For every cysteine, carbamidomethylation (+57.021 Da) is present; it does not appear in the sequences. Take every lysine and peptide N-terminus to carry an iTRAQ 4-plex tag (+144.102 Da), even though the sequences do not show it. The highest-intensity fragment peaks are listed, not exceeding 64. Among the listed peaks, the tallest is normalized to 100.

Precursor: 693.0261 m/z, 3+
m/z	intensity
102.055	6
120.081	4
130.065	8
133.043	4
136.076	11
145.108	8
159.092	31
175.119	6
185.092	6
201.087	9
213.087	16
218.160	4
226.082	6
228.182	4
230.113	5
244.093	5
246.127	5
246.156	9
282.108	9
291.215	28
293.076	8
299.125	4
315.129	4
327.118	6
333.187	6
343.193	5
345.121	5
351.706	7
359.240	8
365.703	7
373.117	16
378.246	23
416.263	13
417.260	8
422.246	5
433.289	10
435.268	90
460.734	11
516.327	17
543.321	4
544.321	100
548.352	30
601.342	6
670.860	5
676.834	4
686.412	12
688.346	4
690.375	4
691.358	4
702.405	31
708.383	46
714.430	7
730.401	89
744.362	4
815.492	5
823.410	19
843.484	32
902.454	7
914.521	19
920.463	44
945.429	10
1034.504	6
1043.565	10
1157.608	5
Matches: {"TLGQWIAENPDCLGSK": 0.99}
Modified residues: only the fixed ones; Molecular formula: C85[13C]6H145N23[15N]2O28S; Error: +0.5 ppm; Bond coverage: 15 of 15; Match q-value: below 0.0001; Protein match: Mannose-6-phosphate isomerase (Mpi, Q924M7); Taxon: Mus musculus
Ion assignments: 102.055 [Imm-E], 133.043 [Imm-C(cam)], 145.108 [intact tag], 159.092 [Imm-W], 185.092 [int PD-CO], 201.087 [int AE], 213.087 [int PD], 218.160 [a1], 226.082 [int EN-H2O], 244.093 [int EN], 246.156 [b1], 291.215 [y1], 315.129 [int AEN], 359.240 [b2], 373.117 [int PDC], 378.246 [y2], 416.263 [b3], 417.260 [y3-H2O], 435.268 [y3], 460.734 [y7++], 516.327 [a4], 544.321 [b4], 548.352 [y4], 690.375 [y5-H2O], 691.358 [y5-NH3], 702.405 [a5], 708.383 [y5], 730.401 [b5], 815.492 [a6], 823.410 [y6], 843.484 [b6], 902.454 [y7-H2O], 914.521 [b7], 920.463 [y7], 1034.504 [y8], 1043.565 [b8], 1157.608 [b9]

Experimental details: The sample originates from Mus musculus. Pooled sperm proteins reduced with DTT, alkylated with iodoacetamide, trypsin digested overnight, iTRAQ labelled; analysed on a Q Exactive. The sample: material: sperm; itraq mix: Cmtm4 knockout and wild type. Proteolysis was carried out with trypsin. The spectra were recorded on Q Exactive.